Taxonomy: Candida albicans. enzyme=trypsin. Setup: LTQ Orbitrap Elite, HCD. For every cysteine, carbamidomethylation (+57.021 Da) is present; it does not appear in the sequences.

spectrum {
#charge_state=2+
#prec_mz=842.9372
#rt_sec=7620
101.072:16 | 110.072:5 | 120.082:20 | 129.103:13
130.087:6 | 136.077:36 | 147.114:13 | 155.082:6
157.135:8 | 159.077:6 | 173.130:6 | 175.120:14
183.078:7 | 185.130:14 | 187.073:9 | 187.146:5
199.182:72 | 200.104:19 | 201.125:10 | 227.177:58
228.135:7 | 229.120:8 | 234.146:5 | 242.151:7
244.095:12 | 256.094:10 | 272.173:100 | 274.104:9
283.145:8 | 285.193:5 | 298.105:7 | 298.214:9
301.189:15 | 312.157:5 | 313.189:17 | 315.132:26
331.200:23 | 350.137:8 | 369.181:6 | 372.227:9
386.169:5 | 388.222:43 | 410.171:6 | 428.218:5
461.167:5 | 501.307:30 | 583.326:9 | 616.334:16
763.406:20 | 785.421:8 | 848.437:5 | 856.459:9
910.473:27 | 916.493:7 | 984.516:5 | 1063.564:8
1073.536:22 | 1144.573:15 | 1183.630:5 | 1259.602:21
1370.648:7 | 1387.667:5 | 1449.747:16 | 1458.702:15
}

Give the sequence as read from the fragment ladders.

The 2+ precursor ion, m/z 842.9372, has neutral mass 1683.860 Da.

y ions: C-terminus first, starting mass water plus a proton (19.018):
y1 147.114: +128.096 = K
y2 234.146: +87.032 = S
y3 331.200: +97.054 = P
y4 388.222: +57.022 = G
y5 501.307: +113.085 = L/I
y6 616.334: +115.027 = D
y7 763.406: +147.072 = F
y8 910.473: +147.067 = F
y9 1073.536: +163.063 = Y
y10 1144.573: +71.037 = A
y11 1259.602: +115.029 = D
y12 1387.667: +128.065 = Q
y13 1458.702: +71.035 = A
Step from the final y ion to the whole peptide (MH+): 226.17 = perhaps L/I + L/I

The b series is read from the N-terminus and starts from a proton (1.007):
b2 227.177: +226.170 = perhaps L/I + L/I
b3 298.214: +71.037 = A

What the steps support is <226.170>AQDAYFFDLGPSK; they leave the rest open. L = Leu or Ile.

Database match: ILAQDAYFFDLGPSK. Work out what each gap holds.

IL accounts for the 226.170 gap (calc. 226.168).
Whole peptide: calculated 1683.851 Da, measured 1683.860.

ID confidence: 0.99
Annotated peaks: 101.072 = Imm-Q | 120.082 = Imm-F | 129.103 = y1-H2O | 130.087 = y1-NH3 | 136.077 = Imm-Y | 147.114 = y1 | 155.082 = int(GP) | 157.135 = int(LA-CO) | 159.077 = int(DA-CO) | 185.130 = int(LA) | 187.073 = int(DA) | 199.182 = a2 | 200.104 = int(AQ) | 201.125 = int(DL-CO) | 227.177 = b2 | 229.120 = int(DL) | 234.146 = y2 | 244.095 = int(QD) | 298.214 = b3 | 313.189 = y3-H2O | 315.132 = int(AQD) | 331.200 = y3 | 350.137 = int(DAY) | 386.169 = int(AQDA) | 388.222 = y4 | 410.171 = int(FFD) | 428.218 = int(LAQD) | 501.307 = y5 | 616.334 = y6 | 763.406 = y7 | 910.473 = y8 | 1073.536 = y9 | 1144.573 = y10 | 1259.602 = y11 | 1387.667 = y12 | 1458.702 = y13